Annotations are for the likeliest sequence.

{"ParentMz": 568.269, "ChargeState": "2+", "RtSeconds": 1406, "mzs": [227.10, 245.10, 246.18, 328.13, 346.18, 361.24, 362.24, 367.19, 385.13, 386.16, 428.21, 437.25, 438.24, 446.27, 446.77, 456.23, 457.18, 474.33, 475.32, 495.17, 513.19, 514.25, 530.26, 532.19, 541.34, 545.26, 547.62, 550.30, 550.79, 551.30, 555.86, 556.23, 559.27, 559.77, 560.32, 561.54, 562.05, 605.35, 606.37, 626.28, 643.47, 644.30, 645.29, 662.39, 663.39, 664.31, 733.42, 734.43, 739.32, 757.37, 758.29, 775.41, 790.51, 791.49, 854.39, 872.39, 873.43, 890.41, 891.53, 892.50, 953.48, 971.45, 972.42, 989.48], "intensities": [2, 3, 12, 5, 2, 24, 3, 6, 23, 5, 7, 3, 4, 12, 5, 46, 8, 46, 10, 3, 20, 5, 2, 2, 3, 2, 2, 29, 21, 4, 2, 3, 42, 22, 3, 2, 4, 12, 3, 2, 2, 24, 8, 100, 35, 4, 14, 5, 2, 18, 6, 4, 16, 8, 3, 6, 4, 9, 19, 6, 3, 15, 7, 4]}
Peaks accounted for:
mz,ion
662.39,y6
474.33,y4
456.23,b5-H2O
559.27,p-H2O++
663.39,y6 13C
644.30,b7-H2O
361.24,y3
385.13,b4-H2O
513.19,b6-H2O
891.53,y9
757.37,b8-H2O
790.51,y8
971.45,b10-H2O
733.42,y7
246.18,y2
446.27,y9++ or a5
605.35,y5
475.32,y4 13C
890.41,b9
791.49,y8 13C
457.18,b5-H2O 13C
645.29,b7-H2O 13C
972.42,b10-H2O 13C
872.39,b9-H2O
892.50,y9 13C
367.19,y7++
758.29,b8-H2O 13C
734.43,y7 13C
328.13,b3-H2O
514.25,b6-H2O 13C
775.41,b8
362.24,y3 13C
245.10,b2
606.37,y5 13C
227.10,b2-H2O
346.18,b3
Candidate: EDTGAGMLDVK - 0.99
Mods: none
Elemental formula: C46H78N12O19S
Theoretical neutral mass: 1134.5227 Da
Bond coverage: 8 of 10
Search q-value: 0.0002
Neutral mass: 1134.523 Da
Order not fixed by the main ion series: E1-D2, V10-K11

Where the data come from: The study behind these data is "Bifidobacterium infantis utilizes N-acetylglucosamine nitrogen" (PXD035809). Organisms in this study: Bifidobacterium longum subsp. infantis and Bifidobacterium longum subsp. infantis ATCC 15697 = JCM 1222 = DSM 20088. Recorded for this sample: strain: ATCC 15697 (UMA 272); material: cells; medium: modified MRS with L-cysteine 0.03% only; time: mid-exponential phase. Digestion protease: trypsin. The mass spectrometer was Orbitrap Fusion. The fragment scans are low resolution (about ±0.5 m/z).